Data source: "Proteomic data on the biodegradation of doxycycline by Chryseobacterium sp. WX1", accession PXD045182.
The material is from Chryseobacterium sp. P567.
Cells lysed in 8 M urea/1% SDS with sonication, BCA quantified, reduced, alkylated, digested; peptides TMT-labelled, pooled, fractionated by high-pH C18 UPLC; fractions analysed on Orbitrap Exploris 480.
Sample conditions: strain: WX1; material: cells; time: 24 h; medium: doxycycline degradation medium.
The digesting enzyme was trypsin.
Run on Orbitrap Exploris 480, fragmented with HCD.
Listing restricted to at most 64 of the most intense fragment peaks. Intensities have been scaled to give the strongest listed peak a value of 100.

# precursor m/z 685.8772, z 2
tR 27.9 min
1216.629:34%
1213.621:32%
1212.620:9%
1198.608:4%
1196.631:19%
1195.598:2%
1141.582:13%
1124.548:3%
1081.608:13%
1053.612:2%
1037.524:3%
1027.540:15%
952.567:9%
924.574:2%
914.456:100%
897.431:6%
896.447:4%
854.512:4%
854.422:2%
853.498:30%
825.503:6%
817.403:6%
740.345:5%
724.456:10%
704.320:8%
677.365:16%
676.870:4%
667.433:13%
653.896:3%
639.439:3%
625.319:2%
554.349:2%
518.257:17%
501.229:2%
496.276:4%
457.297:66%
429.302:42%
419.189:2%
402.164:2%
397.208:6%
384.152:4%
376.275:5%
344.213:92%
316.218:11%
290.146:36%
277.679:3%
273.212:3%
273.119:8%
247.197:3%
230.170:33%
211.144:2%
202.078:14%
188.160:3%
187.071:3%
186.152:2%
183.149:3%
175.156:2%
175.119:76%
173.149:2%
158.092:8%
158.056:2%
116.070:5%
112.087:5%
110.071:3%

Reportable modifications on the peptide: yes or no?
Yes. Modification list: a TMT 6/10/11-plex tag on the N-terminus.

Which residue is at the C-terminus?
Arginine, R.

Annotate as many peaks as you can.
112.087 -> immonium R-NH3, 158.092 -> y1-NH3, 175.119 -> y1, 183.149 -> IP-CO internal, 187.071 -> GE internal, 211.144 -> IP internal, 230.170 -> whole tag, 273.119 -> y2-NH3, 290.146 -> y2, 316.218 -> a1, 344.213 -> b1, 397.208 -> PLGE internal, 402.164 -> y3-NH3, 419.189 -> y3, 429.302 -> a2, 457.297 -> b2, 496.276 -> PLGEV internal, 501.229 -> y4-NH3, 518.257 -> y4, 554.349 -> b3, 625.319 -> PLGEVE internal, 639.439 -> a4, 667.433 -> b4, 676.870 -> parent-H2O^2+, 677.365 -> parent-NH3^2+, 704.320 -> y6, 724.456 -> b5, 817.403 -> y7, 825.503 -> a6, 853.498 -> b6, 896.447 -> y8-H2O, 897.431 -> y8-NH3, 914.456 -> y8, 924.574 -> a7, 952.567 -> b7, 1027.540 -> y9, 1053.612 -> a8, 1081.608 -> b8, 1196.631 -> b9

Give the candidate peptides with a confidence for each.
(tmt)-NIPLGEVEDR [secure]

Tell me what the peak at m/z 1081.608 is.
The m/z 1081.608 peak is b8, meaning the first 8 residues (NIPLGEVE), charge 1+.

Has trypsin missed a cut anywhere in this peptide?
No missed cleavages.